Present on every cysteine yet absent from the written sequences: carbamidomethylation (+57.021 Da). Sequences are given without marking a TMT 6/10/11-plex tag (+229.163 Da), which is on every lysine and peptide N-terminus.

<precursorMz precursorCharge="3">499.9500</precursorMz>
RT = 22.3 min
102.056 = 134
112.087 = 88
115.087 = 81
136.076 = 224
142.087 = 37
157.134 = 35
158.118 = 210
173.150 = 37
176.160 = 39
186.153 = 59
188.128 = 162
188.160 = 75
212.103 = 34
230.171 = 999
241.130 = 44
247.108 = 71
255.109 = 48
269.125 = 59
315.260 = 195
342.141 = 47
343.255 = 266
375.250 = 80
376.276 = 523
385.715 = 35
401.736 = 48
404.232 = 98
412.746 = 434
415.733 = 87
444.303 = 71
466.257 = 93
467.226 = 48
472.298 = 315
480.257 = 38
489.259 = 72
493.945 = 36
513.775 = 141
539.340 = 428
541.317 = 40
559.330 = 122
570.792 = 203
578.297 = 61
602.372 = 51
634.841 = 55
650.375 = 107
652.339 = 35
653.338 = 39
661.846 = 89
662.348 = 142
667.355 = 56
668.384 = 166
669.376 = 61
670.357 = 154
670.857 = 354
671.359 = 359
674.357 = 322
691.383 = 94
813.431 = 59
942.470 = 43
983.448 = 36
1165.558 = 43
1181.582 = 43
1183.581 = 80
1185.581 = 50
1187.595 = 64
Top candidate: IQ[Deamidated]SDREYK (about even, 50%) or LQ[Deamidated]SDREYK (about even, 50%)
These differ only by I and L, which have the same mass.
Observed mass: 1496.828 Da
Labelled peaks for the first candidate: {"102.056": "imm(E)", "112.087": "imm(R-NH3)", "136.076": "imm(Y)", "230.171": "tag ion", "315.260": "a1", "343.255": "b1", "376.276": "y1", "404.232": "y4-NH3 2+", "412.746": "y4 2+", "415.733": "b5 2+", "444.303": "a2", "472.298": "b2", "480.257": "b6 2+", "493.945": "parent-H2O 3+", "513.775": "y6 2+", "539.340": "y2", "541.317": "b3-H2O", "559.330": "b3", "578.297": "y7 2+", "650.375": "y3-H2O", "668.384": "y3", "674.357": "b4", "813.431": "b5-NH3", "942.470": "b6-NH3"}

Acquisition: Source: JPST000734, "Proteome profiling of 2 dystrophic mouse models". Species: Mus musculus. Experimental condition: strain: C57BL/6 background; material: tibialis anterior muscle; health: mixed: healthy and Duchenne muscular dystrophy models; time: 80 weeks of age; multiplexed genotypes: wild type, mdx, mdx52 (3 mice each); fraction: IEF fraction 62. Proteins were subjected to digestion with trypsin. The instrument in this experiment was Q Exactive; ions were fragmented by HCD.